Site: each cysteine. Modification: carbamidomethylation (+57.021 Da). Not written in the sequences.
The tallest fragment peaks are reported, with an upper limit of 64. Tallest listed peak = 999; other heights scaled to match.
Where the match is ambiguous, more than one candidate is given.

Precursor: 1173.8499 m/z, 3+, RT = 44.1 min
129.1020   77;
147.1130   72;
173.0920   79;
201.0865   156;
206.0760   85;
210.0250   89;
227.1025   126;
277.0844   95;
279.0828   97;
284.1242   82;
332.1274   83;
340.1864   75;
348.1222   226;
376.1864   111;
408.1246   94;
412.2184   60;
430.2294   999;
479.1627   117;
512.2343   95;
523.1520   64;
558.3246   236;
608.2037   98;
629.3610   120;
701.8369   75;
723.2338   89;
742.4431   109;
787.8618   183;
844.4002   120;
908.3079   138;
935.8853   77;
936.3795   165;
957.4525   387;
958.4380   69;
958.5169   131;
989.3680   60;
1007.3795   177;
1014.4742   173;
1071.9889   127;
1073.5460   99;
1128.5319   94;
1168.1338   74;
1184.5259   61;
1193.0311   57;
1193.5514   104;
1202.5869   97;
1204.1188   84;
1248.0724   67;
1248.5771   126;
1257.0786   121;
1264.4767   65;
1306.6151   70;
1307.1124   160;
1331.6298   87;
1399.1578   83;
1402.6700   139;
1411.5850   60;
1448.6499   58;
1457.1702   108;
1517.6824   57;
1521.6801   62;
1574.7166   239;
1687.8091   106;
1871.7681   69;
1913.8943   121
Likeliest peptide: AEM(ox)MEDGQVQEIDNPELGDAEEDSELAKPGEK [0.60]; or AEMM(ox)EDGQVQEIDNPELGDAEEDSELAKPGEK [0.40]
Positional isomers that this scan does not fully resolve.
Protein match: NACHT, LRR and PYD domains-containing protein 7 (NLRP7, Q8WX94) | Precursor neutral mass: 3518.528 Da
What each peak is (top candidate): y4 at 430.2294 | y18²⁺ at 957.4525 | y15 at 1574.7166 | y5 at 558.3246 | b3 at 348.1222 | y15²⁺ at 787.8618 | b9 at 1007.3795 | y19²⁺ at 1014.4742 | y24²⁺ isotope at 1307.1124 | b2 at 201.0865 | y13 at 1402.6700 | b8 at 908.3079 | y9 at 958.5169 | y20²⁺ at 1071.9889 | y23-NH3²⁺ at 1248.5771 | int(PE) at 227.1025 | y23²⁺ at 1257.0786 | y18 at 1913.8943 | y16²⁺ at 844.4002 | y6 at 629.3610 | b4 at 479.1627 | y7 at 742.4431 | y16 at 1687.8091 | y10 at 1073.5460 | b5 at 608.2037 | int(M(ox)M) at 279.0828 | y11 at 1202.5869 | int(EM(ox)) at 277.0844 | int(PELGD) at 512.2343 | y21²⁺ at 1128.5319 | int(EM(ox)M) at 408.1246 | b6 at 723.2338 | y12 at 1331.6298 | y26²⁺ at 1399.1578 | b3-CH4SO at 284.1242 | a2 at 173.0920 | y1-H2O at 129.1020 | int(PEL) at 340.1864 | y13²⁺ at 701.8369 | y1 at 147.1130 | y24²⁺ at 1306.6151 | y23-H2O²⁺ at 1248.0724 | b11 at 1264.4767 | int(M(ox)MED) at 523.1520 | y22-NH3²⁺ at 1184.5259 | b9-H2O at 989.3680 | y4-H2O at 412.2184 | y14 at 1517.6824

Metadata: Sample: Homo sapiens. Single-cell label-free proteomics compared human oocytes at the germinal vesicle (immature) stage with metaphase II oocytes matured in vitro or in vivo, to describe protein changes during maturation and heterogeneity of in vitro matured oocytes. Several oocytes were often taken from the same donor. Sample conditions: material: oocyte (single cell); time: metaphase II; treatment: in vitro maturation. The peptides come from proteins digested with trypsin. Mass spectrometer Q Exactive HF, fragmentation HCD.